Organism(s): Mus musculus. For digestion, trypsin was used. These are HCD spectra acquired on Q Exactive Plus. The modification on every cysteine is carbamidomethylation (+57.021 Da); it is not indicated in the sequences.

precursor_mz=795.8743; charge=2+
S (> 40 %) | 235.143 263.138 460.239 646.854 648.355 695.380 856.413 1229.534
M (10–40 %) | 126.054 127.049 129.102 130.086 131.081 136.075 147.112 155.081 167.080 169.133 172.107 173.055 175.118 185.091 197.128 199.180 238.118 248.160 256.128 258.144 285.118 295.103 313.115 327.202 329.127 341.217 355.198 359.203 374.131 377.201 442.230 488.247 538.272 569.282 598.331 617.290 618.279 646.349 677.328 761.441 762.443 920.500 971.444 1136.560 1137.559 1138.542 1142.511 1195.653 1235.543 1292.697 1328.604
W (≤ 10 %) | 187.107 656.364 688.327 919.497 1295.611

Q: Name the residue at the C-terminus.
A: Residue: arginine (R).

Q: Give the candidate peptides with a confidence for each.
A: YVVSGNDPAAEEPSR (very strong)

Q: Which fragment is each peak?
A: {"136.075": "Y immonium", "175.118": "y1", "235.143": "a2", "263.138": "b2", "359.203": "y3", "374.131": "internal SGND", "488.247": "y4", "617.290": "y5", "688.327": "y6", "856.413": "y8", "971.444": "y9", "1142.511": "y11", "1229.534": "y12", "1328.604": "y13"}